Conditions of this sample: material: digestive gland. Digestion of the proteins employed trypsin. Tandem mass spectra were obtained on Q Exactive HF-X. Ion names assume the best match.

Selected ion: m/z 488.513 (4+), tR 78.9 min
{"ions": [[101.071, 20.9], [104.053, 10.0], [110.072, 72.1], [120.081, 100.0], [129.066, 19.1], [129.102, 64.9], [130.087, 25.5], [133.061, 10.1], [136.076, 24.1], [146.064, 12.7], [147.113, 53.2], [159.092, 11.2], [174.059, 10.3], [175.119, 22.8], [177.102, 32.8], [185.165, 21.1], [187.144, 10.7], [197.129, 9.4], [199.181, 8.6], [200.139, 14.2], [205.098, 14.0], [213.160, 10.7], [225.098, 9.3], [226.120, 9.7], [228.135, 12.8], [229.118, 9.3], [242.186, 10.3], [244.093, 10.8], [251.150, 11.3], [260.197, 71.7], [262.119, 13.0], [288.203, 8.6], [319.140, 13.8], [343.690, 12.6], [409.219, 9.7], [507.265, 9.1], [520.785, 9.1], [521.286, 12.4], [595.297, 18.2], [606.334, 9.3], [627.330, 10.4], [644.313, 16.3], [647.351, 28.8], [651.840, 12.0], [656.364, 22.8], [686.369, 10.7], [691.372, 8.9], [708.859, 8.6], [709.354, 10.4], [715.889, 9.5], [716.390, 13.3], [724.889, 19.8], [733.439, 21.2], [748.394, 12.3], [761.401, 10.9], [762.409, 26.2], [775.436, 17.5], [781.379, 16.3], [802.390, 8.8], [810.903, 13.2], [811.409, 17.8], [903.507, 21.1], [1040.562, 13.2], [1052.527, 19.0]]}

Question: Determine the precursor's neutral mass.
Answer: A neutral mass of 1950.023 Da follows from (m/z − 1.00728) × 4.

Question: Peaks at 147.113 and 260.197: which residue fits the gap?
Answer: A residue mass of 113.084, that of leucine or isoleucine (L/I), matches the observed gap of 113.084.

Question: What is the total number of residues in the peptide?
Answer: The peptide is 17 residues long.

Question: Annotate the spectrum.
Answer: 147.11 -> y1 +K, 260.20 -> y2 +I, 775.44 -> y6, 903.51 -> y7 +Q, 1040.56 -> y8 +H, 520.79 -> y8++, 656.36 -> y11++ +SAI, 724.89 -> y12++ +H, 521.29 -> y13+++ +L, 627.33 -> y16+++ +GFN, 129.07 -> b2 +AG, 129.10 -> y1-H2O, 130.09 -> y1-NH3, 242.19 -> y2-H2O, 647.35 -> y11-H2O++, 715.89 -> y12-H2O++, 101.07 -> a2, 177.10 -> internal GF-CO, 200.14 -> internal NL-CO, 205.10 -> internal GF, 225.10 -> internal HS, 228.14 -> internal NL, 229.12 -> internal DI, 251.15 -> internal LH, 262.12 -> internal FN, 319.14 -> internal GFN, 409.22 -> internal LHSA, 110.07 -> Imm-H, 120.08 -> Imm-F, 716.39 -> y12-H2O++ isotope

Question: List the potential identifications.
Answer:
#1 AGFNLHSAIHQFRPDIK (confidence 0.99)

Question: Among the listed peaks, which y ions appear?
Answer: y1, y2, y6, y7, y8, y11, y12, y13 and y16.